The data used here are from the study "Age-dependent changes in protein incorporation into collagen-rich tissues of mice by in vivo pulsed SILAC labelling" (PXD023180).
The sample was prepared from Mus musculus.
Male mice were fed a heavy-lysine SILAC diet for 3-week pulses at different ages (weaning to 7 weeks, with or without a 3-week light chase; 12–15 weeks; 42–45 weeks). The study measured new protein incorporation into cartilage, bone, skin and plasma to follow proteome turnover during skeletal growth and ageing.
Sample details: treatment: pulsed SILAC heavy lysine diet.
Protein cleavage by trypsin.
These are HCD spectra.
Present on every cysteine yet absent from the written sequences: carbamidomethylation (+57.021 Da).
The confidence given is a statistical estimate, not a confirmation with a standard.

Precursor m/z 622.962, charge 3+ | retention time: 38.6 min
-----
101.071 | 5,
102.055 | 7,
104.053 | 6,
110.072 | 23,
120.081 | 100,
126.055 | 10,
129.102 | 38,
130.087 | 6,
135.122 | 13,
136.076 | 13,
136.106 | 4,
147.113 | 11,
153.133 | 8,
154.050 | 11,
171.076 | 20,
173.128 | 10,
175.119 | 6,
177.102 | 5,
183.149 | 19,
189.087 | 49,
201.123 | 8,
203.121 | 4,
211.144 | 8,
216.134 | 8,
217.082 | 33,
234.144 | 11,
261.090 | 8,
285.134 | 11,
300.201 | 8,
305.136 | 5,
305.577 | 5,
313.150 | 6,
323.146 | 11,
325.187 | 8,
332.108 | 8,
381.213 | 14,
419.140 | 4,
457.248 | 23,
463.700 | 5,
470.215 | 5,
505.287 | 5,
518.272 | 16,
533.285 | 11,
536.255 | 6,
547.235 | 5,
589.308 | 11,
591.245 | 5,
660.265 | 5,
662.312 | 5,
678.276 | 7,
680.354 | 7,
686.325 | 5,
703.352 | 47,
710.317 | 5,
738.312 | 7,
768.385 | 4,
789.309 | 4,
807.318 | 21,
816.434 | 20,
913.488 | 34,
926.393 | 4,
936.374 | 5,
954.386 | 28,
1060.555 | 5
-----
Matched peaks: 120.081 F immonium | 189.087 a2 | 703.352 y6 | 129.102 y1-H2O | 913.488 y8 | 217.082 b2 | 954.386 b8 | 110.072 H immonium | 457.248 y8++ | 807.318 b7 | 816.434 y7 | 183.149 PL-CO internal | 518.272 y4 | 381.213 y3 | 234.144 y2 | 589.308 y5 | 533.285 PLNAH internal | 323.146 NAH internal | 285.134 HF internal | 147.113 y1 | 332.108 b3 | 216.134 y2-H2O | 261.090 ME internal | 211.144 PL internal | 325.187 PLN internal | 680.354 PLNAHF internal | 102.055 E immonium | 678.276 b6 | 104.053 M immonium | 130.087 y1-NH3 | 536.255 KMEF internal | 470.215 NAHF internal | 660.265 b6-H2O | 1060.555 y9 | 936.374 b8-H2O | 686.325 y6-NH3 | 547.235 b5 | 419.140 b4 | 789.309 b7-H2O | 768.385 y13++ | 926.393 a8
Interpretation: SEDSKMEFPLNAHFSK
Estimated confidence: 99%
Mods: none | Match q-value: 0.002 | Species: Mus musculus | Observed mass: 1865.864 Da | Peptide ends: one end was not made by the enzyme | Order taken from the database: S1-E2